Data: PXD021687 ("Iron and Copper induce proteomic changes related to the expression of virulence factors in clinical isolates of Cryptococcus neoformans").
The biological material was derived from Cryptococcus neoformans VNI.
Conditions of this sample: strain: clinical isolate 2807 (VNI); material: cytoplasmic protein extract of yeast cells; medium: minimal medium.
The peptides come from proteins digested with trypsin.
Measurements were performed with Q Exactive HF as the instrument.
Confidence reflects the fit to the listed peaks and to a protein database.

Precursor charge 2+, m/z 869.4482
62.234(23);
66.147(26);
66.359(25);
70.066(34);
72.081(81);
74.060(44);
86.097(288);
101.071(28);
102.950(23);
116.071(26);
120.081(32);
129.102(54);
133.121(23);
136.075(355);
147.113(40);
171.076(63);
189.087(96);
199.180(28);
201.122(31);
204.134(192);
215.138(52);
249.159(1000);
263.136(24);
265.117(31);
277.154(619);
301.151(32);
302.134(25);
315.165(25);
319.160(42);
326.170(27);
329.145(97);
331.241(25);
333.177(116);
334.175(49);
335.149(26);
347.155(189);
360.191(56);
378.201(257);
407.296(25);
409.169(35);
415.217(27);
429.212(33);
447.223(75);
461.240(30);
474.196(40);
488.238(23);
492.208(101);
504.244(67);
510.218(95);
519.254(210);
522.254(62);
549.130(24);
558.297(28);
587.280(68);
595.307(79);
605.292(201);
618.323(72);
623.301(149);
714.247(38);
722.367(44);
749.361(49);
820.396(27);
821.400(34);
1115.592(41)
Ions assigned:
m/z 147.113: y1
m/z 204.134: y2
m/z 333.177: y3
m/z 519.254: y4
m/z 618.323: y5
m/z 749.361: y6
m/z 820.396: y7
m/z 1115.592: y10
m/z 558.297: y10++
m/z 277.154: b2
m/z 378.201: b3
m/z 522.254: b5
m/z 623.301: b6
m/z 129.102: y1-H2O
m/z 315.165: y3-H2O
m/z 722.367: y14-H2O++
m/z 360.191: b3-H2O
m/z 447.223: b4-H2O
m/z 504.244: b5-H2O
m/z 605.292: b6-H2O
m/z 249.159: a2
m/z 595.307: a6
m/z 171.076: internal TS-H2O
m/z 189.087: internal TS
m/z 215.138: internal IT
m/z 347.155: internal TSGT
m/z 70.066: imm P
m/z 72.081: imm V
m/z 74.060: imm T
m/z 86.097: imm L/I
m/z 136.075: imm Y
Match: YITSGTPVVAMVWEGK
Estimated probability: 0.99
Modifications: none
Formula: C80H124N18O23S
Calculated monoisotopic mass: 1736.8807 Da
Error: +0.6 ppm
Explained intensity: 79%
Protein: Nucleoside diphosphate kinase (CNAG_04577, J9W0Q9)
Position in protein: 135-150
Protein's organism: Cryptococcus neoformans
Neutral mass: 1736.882 Da